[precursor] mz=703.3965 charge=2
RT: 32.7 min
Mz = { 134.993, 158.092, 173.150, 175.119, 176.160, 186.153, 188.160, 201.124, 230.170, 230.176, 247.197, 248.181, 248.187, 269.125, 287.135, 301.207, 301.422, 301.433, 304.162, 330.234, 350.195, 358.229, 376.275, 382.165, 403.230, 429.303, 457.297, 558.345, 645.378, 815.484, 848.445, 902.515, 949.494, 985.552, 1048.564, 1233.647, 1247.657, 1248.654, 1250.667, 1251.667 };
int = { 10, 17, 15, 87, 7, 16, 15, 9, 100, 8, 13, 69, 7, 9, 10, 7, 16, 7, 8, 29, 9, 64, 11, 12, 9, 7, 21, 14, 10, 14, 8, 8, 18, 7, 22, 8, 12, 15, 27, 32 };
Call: [+229.1629]-QVTSGLSTVER, 0.99
PTMs: a TMT 6/10/11-plex tag on the N-terminus; Bonds covered: 9 of 10; Precursor neutral mass: 1404.778 Da
Ion assignments: 230.170 tag ion; 175.119 y1; 358.229 b1; 330.234 a1; 1048.564 y10; 457.297 b2; 949.494 y9; 158.092 y1-17; 815.484 b6; 558.345 b3; 287.135 y2-17; 645.378 b4; 201.124 VT internal; 403.230 y3; 902.515 b7; 848.445 y8; 304.162 y2; 429.303 a2; 985.552 b8-18

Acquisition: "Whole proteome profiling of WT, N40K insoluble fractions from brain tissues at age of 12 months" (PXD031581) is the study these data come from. The material is from Mus musculus. Conditions of this sample: run type: fraction series; material: hippocampus; time: 12 months of age; extract: RIPA-insoluble fraction (8 M urea, 2% SDS); tmt mix: wild type and N40K transgenic; fraction: 36. The digesting enzyme was trypsin. Fragment spectra were generated by HCD and measured on Q Exactive HF.